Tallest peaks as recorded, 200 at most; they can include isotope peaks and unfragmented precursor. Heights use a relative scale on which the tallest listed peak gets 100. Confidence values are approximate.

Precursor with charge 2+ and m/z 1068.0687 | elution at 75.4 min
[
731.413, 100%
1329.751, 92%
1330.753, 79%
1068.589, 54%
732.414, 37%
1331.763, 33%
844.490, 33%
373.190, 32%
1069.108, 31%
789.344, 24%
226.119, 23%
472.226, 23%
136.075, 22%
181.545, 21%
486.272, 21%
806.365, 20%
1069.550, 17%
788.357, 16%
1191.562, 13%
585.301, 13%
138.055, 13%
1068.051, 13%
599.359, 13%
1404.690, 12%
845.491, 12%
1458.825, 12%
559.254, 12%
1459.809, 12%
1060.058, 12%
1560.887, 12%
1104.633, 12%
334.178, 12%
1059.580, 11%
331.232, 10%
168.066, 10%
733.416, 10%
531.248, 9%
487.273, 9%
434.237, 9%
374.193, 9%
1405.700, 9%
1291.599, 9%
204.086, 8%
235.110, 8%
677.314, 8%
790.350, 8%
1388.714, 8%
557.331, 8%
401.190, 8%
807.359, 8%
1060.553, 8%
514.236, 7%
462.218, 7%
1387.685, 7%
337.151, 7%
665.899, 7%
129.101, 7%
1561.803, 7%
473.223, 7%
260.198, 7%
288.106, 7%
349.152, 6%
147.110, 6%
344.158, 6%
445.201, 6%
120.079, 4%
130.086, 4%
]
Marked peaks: {"147.11": "y1 +K", "260.20": "y2 +I", "331.23": "y3 +A", "731.41": "y7", "844.49": "y8 +I", "1104.63": "y10 +FI", "1329.75": "y12 +PQ", "1458.83": "y13 +E", "334.18": "b3 +LGY", "677.31": "b7", "806.37": "b8 +E", "1291.60": "b12", "1404.69": "b13 +I", "129.10": "y1-H2O", "130.09": "y1-NH3", "559.25": "b6-NH3", "788.36": "b8-H2O", "789.34": "b8-NH3", "1387.69": "b13-NH3", "1068.05": "prec^2", "226.12": "internal-PQ", "585.30": "internal-PSCIAI", "120.08": "immonium F", "136.08": "immonium Y", "732.41": "y7 13C", "733.42": "y7 13C2", "790.35": "b8-NH3 13C", "845.49": "y8 13C", "1330.75": "y12 13C", "1331.76": "y12 13C2", "1405.70": "b13 13C"}
Candidates:
1. LGYAGNTEPQFIIPSCIAIK (very likely)
Modified residues: none | Elemental formula: C98H155N23O28S | Error: +4.5 ppm | Cleavages seen: 9 of 19 | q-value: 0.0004 | From protein: Actin-related protein 3 (ACTR3, P61158) | Protein positions: 19-38 | Protein's organism: Homo sapiens | Neutral mass: 2134.123 Da | Order taken from the database: L1-Y3, A4-T7, P9-Q10, F11-I12, P14-I17

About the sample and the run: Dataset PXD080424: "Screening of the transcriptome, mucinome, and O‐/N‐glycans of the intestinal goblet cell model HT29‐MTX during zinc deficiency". Taxon: Homo sapiens. The proteins were cleaved with trypsin. Fragmentation was carried out by HCD, with Orbitrap Eclipse as the instrument.